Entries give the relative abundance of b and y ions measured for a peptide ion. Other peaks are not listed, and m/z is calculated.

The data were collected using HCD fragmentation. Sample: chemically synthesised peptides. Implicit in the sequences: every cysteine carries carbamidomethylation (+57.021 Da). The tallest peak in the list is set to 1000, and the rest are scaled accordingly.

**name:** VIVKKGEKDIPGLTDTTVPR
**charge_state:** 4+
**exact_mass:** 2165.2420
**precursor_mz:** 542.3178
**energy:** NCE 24
> 175.12 ... 43 = y_1
> 186.12 ... 43 = y_3²⁺
> 213.16 ... 213 = b_2
> 236.65 ... 43 = y_4²⁺
> 272.17 ... 426 = y_2
> 287.17 ... 170 = y_5²⁺
> 312.23 ... 21 = b_3
> 344.68 ... 43 = y_6²⁺
> 371.24 ... 511 = y_3
> 395.21 ... 192 = y_7²⁺
> 422.26 ... 21 = b_12³⁺
> 441.79 ... 21 = b_8²⁺
> 459.95 ... 255 = b_13³⁺
> 472.29 ... 830 = y_4
> 493.64 ... 404 = b_14³⁺
> 499.31 ... 21 = b_9²⁺
> 531.98 ... 596 = b_15³⁺
> 555.85 ... 170 = b_10²⁺
> 565.66 ... 340 = b_16³⁺
> 573.34 ... 702 = y_5
> 632.88 ... 298 = b_12²⁺
> 652.04 ... 43 = y_18³⁺
> 688.36 ... 596 = y_6
> 689.43 ... 1000 = b_13²⁺
> 739.95 ... 255 = b_14²⁺
> 771.41 ... 64 = y_14²⁺
> 789.41 ... 149 = y_7
> 797.46 ... 255 = b_15²⁺
> 847.99 ... 43 = b_16²⁺
> 898.51 ... 43 = b_17²⁺
> 1110.69 ... 21 = b_10

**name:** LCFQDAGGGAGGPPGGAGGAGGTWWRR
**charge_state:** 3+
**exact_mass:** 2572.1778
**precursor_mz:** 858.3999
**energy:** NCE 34
> 175.12 ... 571 = y_1
> 274.12 ... 612 = b_2
> 523.77 ... 41 = y_9²⁺
> 552.28 ... 82 = y_10²⁺
> 587.80 ... 61 = y_11²⁺
> 644.82 ... 61 = y_13²⁺
> 693.34 ... 184 = y_14²⁺
> 741.87 ... 367 = y_15²⁺
> 770.38 ... 184 = y_16²⁺
> 798.89 ... 388 = y_17²⁺
> 834.41 ... 184 = y_18²⁺
> 862.92 ... 245 = y_19²⁺
> 891.43 ... 326 = y_20²⁺
> 919.94 ... 816 = y_21²⁺
> 955.46 ... 1000 = y_22²⁺
> 989.51 ... 41 = y_8
> 1012.98 ... 469 = y_23²⁺
> 1046.53 ... 61 = y_9
> 1077.00 ... 245 = y_24²⁺
> 1103.55 ... 61 = y_10
> 1150.54 ... 510 = y_25²⁺
> 1230.55 ... 61 = y_26²⁺
> 1385.68 ... 41 = y_14

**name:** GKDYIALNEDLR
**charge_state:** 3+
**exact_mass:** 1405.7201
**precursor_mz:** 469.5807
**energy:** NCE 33
> 175.12 ... 190 = y_1
> 186.12 ... 80 = b_2
> 288.20 ... 1000 = y_2
> 301.15 ... 110 = b_3
> 323.66 ... 10 = y_5²⁺
> 380.20 ... 10 = y_6²⁺
> 403.23 ... 210 = y_3
> 464.21 ... 180 = b_4
> 532.27 ... 240 = y_4
> 577.30 ... 130 = b_5
> 646.32 ... 720 = y_5
> 648.34 ... 320 = b_6
> 759.40 ... 140 = y_6
> 761.42 ... 40 = b_7
> 830.44 ... 60 = y_7